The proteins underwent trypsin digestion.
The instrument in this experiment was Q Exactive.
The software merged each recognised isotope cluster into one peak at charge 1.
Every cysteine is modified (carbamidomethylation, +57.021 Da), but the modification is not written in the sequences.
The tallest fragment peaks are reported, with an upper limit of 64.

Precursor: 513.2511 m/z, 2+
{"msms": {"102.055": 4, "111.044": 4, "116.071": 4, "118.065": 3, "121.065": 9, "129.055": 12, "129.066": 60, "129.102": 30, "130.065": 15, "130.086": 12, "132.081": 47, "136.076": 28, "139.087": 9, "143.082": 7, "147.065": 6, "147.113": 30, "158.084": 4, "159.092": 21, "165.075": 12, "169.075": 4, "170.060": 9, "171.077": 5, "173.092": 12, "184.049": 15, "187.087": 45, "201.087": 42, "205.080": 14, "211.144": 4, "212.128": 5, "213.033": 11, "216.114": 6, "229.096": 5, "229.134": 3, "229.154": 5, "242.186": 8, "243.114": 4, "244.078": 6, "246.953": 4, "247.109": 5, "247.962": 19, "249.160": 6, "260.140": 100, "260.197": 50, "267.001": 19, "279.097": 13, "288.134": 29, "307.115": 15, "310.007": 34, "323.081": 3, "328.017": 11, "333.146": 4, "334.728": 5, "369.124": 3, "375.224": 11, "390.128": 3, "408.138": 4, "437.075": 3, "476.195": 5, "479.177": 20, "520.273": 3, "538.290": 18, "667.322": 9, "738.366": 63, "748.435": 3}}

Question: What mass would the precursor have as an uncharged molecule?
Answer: First m/z − 1.00728, then × 2: 1024.488 Da.

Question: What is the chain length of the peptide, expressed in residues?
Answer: Residue count: 8.

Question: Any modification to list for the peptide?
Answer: No modifications to list.

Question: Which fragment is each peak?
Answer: 147.113 = y1; 260.197 = y2; 375.224 = y3; 538.290 = y4; 667.322 = y5; 738.366 = y6; 288.134 = b2; 129.102 = y1-H2O; 130.086 = y1-NH3; 242.186 = y2-H2O; 520.273 = y4-H2O; 260.140 = a2; 390.128 = int. EYD-H2O; 408.138 = int. EYD; 479.177 = int. AEYD; 102.055 = E immonium; 136.076 = Y immonium; 159.092 = W immonium

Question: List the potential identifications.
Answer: TWAEYDLK
ID confidence: 99%
Close rivals: none

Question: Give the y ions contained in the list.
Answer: y1, y2, y3, y4, y5 and y6.

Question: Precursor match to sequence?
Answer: A theoretical m/z of 513.2506 puts the error at +1.1 ppm.